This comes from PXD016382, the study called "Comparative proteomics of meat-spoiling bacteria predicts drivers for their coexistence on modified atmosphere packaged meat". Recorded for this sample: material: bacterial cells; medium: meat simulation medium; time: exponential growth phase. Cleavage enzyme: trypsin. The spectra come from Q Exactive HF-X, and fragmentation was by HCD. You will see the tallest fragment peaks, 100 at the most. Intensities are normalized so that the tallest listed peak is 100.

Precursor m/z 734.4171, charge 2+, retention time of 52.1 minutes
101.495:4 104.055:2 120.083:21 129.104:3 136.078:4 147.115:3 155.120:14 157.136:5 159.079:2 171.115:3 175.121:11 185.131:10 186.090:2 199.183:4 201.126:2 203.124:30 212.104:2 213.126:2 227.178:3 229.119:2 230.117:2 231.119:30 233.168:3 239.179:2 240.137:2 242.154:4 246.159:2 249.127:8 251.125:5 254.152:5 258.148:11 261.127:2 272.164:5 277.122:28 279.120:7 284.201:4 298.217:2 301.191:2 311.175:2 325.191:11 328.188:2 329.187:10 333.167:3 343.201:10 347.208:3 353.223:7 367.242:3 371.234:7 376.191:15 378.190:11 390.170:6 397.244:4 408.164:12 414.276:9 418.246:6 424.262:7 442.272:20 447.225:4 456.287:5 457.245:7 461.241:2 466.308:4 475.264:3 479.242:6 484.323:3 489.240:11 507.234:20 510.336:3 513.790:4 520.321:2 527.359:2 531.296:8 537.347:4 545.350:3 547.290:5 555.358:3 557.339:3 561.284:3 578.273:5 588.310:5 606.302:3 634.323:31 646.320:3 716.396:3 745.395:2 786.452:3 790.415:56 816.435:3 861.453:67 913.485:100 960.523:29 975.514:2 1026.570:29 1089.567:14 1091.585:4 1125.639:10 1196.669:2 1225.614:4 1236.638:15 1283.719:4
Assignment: LASAVLPAVDNLER (0.90)
Modifications: none
Monoisotopic mass: 1466.8093 Da
Share of listed intensity explained: 35%
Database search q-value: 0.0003
Observed mass: 1466.820 Da
Residues the ladder does not order: L1-A2, N11-E13
What each peak is: 913.485 -> y8, 1026.570 -> y9, 442.272 -> b5, 258.148 -> int(SAV), 175.121 -> y1, 325.191 -> b4-18, 329.187 -> int(ASAV), 343.201 -> b4, 1125.639 -> y10, 185.131 -> b2, 414.276 -> a5, 531.296 -> y4, 457.245 -> y8(2+), 424.262 -> b5-18, 371.234 -> int(SAVL), 157.136 -> a2, 272.164 -> b3, 254.152 -> b3-18, 537.347 -> b6-18, 513.790 -> y9(2+), 1283.719 -> y12, 284.201 -> int(AVL), 816.435 -> y7, 555.358 -> b6, 646.320 -> y5, 1196.669 -> y11, 212.104 -> int(ASA-18), 240.137 -> int(SAV-18), 527.359 -> a6, 745.395 -> y6, 230.117 -> int(ASA)
Another precursor seems to contribute: VMFEVAGVSEATAR (2+, m/z 733.88): 231.119 -> b2, 246.159 -> y2, 347.208 -> y3, 378.190 -> b3, 418.246 -> y4, 507.234 -> b4, 547.290 -> y5, 606.302 -> b5, 634.323 -> y6, 790.415 -> y8, 861.453 -> y9, 960.523 -> y10, 1089.567 -> y11, 1236.638 -> y12